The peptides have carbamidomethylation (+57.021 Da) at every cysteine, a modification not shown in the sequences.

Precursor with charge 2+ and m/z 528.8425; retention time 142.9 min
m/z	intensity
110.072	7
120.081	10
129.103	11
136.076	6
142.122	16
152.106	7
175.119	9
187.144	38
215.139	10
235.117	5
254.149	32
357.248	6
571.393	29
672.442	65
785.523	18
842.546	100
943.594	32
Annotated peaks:
y1 +R 175.119
y5 571.393
y6 +T 672.442
y7 +L 785.523
y8 +G 842.546
y9 +T 943.594
b2 +LT 215.139
b3-H2O 254.149
a2 187.144
Likeliest peptide: LTGLTGLLIR (prob. 0.99)
Formula: C48H89N13O13
Cleavages seen: 6 of 9
Neutral mass: 1055.670 Da

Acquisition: The proteins were cleaved with trypsin. Tandem mass spectra were obtained on Q Exactive.